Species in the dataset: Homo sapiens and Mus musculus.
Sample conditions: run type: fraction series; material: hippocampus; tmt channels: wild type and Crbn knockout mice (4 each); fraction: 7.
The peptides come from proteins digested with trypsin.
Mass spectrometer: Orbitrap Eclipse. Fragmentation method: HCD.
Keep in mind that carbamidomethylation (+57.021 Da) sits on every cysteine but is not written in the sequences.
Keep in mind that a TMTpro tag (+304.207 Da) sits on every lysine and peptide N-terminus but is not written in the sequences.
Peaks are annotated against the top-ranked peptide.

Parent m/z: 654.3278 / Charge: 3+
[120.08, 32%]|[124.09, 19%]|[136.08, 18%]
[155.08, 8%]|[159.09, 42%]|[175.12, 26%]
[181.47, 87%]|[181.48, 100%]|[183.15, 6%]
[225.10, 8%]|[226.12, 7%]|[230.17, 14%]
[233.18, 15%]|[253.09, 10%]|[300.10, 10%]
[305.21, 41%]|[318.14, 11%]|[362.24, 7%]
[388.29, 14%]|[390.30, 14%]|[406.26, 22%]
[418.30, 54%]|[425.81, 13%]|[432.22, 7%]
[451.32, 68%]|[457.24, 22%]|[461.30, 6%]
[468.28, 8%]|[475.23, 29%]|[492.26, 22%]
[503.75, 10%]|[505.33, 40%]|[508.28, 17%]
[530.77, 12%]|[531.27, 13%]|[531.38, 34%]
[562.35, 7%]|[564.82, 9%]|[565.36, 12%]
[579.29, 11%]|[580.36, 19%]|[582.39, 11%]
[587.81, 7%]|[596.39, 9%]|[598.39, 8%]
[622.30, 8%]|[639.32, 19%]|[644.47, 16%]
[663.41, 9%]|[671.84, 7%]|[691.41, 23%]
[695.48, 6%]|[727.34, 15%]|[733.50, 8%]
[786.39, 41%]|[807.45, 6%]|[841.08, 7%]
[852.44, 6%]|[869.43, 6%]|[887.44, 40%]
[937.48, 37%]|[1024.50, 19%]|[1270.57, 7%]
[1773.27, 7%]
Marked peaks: y1 175.12, y4 492.26, y5 639.32, y6 786.39, y7 887.44, y8 1024.50, y10 1270.57, b1 406.26, b2 505.33, b3 691.41, b5 937.48, y4-NH3 475.23, y5-NH3 622.30, y7-H2O 869.43, y8-H2O++ 503.75, b7-H2O++ 579.29, a3 663.41, internal PGY 318.14, F immonium 120.08, Y immonium 136.08, W immonium 159.09, tag ion 305.21
Possible identities:
* TVWMDHTFFPGYR: 99%
Chemical formula: C87[13C]7H130N20[15N]2O22S; Calculated mass: 1959.9626 Da; Mass error: -0.5 ppm; Share of listed intensity explained: 41%; Bond coverage: 9 of 12; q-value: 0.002; Organism: Mus musculus; Precursor neutral mass: 1959.962 Da